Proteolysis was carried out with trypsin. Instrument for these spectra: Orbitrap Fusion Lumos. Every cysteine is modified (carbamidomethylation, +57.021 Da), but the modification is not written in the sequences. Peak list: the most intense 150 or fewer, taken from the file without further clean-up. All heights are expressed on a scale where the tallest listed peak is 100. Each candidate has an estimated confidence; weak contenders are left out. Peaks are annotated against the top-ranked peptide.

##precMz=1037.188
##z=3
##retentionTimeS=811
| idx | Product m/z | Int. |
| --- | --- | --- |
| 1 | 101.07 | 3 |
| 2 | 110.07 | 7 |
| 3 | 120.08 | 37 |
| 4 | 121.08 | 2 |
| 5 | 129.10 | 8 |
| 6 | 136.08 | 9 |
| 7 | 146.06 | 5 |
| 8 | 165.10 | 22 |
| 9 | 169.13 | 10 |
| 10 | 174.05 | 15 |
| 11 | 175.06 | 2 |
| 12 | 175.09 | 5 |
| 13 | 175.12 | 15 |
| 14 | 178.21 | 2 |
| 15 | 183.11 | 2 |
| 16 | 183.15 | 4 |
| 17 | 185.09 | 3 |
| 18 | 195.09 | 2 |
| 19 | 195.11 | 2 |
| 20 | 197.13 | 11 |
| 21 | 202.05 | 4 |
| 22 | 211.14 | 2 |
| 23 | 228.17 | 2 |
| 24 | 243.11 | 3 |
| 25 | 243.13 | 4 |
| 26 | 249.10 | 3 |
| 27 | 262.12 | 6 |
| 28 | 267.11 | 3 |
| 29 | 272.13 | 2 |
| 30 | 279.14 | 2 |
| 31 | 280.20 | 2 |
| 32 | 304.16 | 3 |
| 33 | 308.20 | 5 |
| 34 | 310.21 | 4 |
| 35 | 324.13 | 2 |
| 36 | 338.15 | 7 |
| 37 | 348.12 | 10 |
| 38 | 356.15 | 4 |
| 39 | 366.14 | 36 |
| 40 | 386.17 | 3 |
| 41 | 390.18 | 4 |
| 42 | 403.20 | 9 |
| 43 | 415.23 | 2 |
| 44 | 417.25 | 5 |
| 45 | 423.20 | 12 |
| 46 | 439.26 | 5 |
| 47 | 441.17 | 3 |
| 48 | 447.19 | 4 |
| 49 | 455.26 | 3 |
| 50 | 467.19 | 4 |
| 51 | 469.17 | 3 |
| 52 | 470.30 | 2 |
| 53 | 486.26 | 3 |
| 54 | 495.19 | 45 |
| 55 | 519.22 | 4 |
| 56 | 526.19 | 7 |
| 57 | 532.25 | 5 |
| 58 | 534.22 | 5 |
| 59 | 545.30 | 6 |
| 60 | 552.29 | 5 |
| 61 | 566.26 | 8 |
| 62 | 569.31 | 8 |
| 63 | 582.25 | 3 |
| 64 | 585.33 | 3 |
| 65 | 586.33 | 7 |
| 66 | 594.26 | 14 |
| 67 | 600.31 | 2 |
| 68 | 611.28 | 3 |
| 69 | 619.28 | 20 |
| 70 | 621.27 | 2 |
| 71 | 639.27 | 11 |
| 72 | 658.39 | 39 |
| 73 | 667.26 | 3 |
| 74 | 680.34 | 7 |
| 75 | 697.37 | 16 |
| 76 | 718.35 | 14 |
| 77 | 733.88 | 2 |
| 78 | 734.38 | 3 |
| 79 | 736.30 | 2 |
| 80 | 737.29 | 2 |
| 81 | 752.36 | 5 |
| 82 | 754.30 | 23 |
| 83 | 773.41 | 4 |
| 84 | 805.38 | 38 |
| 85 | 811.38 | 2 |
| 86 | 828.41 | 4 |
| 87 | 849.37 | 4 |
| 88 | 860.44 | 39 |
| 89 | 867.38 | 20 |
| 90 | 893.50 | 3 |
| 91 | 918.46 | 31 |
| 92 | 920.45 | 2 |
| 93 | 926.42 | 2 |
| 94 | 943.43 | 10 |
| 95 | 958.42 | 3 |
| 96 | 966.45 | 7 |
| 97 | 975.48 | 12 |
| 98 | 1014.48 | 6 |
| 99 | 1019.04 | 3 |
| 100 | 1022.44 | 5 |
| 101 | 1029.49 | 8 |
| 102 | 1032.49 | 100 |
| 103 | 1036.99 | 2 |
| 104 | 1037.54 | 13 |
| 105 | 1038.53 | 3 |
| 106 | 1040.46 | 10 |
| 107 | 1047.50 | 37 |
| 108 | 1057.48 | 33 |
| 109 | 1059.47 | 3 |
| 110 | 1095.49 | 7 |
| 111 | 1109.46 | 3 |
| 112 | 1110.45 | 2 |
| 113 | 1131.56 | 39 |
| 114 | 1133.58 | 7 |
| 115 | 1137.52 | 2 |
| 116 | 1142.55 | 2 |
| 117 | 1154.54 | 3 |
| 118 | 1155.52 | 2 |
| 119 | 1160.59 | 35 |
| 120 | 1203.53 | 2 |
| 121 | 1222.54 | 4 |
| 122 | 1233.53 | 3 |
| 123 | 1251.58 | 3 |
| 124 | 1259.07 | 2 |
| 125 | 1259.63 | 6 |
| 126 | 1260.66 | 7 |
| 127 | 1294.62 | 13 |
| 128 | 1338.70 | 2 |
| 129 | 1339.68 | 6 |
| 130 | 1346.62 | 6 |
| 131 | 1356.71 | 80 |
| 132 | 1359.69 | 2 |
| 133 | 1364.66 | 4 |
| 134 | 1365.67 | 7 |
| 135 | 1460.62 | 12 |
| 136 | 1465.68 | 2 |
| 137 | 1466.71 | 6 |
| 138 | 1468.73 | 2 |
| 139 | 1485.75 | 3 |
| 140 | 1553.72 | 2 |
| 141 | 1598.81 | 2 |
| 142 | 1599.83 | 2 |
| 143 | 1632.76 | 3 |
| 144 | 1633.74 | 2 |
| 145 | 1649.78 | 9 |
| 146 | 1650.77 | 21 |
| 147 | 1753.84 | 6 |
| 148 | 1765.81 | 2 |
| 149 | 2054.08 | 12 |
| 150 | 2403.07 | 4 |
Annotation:
101.07  immonium Q
120.08  immonium F
121.08  immonium F isotope
175.12  y1
211.14  b2-NH3
228.17  b2
272.13  y2-NH3
308.20  PPI internal
310.21  PVI internal
386.17  y3-NH3
390.18  FNQ internal
403.20  y3
439.26  PVIE internal
441.17  NDNP internal
455.26  PPIF internal
470.30  b4
486.26  KLED internal
532.25  y4
569.31  PPIFN internal
585.33  b5
600.31  PIFNQ internal
619.28  y5
697.37  PPIFNQ internal
718.35  y6
733.88  y13-H2O 2+
734.38  y13-NH3 2+
805.38  y7
811.38  b7-NH3
828.41  b7
918.46  y8
943.43  b8
975.48  b17 2+
1029.49  y9-H2O
1040.46  b9-NH3
1047.50  y9
1057.48  b9
1154.54  b10
1160.59  y10
1251.58  b11
1338.70  y12-H2O
1339.68  y12-NH3
1356.71  y12
1364.66  b12
1598.81  y14
1599.83  y14 isotope
1753.84  b15
Rank 1: VKLEDENDNPPIFNQPVIELSVSENNR 99%
Calculated mass: 3108.5364 Da
Matched intensity: 37%
Residues whose order the peaks leave open: V1-K2, L3-E4, E6-N7, N14-Q15, P16-V17